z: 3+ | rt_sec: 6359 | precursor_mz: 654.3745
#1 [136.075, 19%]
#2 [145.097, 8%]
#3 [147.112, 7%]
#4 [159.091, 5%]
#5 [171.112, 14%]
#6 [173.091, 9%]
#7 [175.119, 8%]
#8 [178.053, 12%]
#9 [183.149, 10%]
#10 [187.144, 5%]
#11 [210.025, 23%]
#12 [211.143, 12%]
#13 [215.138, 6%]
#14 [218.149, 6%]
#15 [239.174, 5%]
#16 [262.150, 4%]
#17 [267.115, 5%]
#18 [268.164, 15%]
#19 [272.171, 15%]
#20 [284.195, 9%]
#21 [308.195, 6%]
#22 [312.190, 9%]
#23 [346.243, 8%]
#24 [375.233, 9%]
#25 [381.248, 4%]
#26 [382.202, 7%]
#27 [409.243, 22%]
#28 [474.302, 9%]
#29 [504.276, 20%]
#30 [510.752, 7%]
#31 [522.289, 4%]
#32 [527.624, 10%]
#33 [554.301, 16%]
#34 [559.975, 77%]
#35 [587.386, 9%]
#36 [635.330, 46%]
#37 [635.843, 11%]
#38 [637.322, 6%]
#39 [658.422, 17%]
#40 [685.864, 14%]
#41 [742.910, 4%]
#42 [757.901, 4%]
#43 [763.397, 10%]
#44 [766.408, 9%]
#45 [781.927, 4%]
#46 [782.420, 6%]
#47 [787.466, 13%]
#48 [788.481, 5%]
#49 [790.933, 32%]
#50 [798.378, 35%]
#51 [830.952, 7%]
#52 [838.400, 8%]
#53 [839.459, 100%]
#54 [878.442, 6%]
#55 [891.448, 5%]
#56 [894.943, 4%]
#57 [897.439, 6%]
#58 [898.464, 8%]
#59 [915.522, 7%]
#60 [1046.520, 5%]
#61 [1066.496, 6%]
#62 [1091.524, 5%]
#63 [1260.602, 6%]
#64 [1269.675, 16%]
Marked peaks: 147.112 is y_1, 218.149 is y_2, 346.243 is y_3, 474.302 is y_4, 587.386 is y_5, 658.422 is y_6, 787.466 is y_7, 915.522 is y_8, 522.289 is y_9(2+), 1269.675 is y_11, 685.864 is y_12(2+), 790.933 is y_14(2+), 839.459 is y_15(2+), 559.975 is y_15(3+), 171.112 is b_2, 284.195 is b_3, 381.248 is b_4, 781.927 is y_14-18(2+), 782.420 is y_14-17(2+), 830.952 is y_15-17(2+), 268.164 is int. GLP, 308.195 is int. LPP, 312.190 is int. PLT, 409.243 is int. PPLT
Match: LGLPPLTPEQQEALQKAK (confident)
Modifications: none | Monoisotopic mass: 1960.0993 Da | Cleavages seen: 14 of 17 | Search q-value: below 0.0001 | Residues the ladder does not order: L1-G2, P5-L6, P8-E9

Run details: Organisms in this study: Homo sapiens and Mus musculus. The digest was prepared with trypsin. Instrument used: Q Exactive.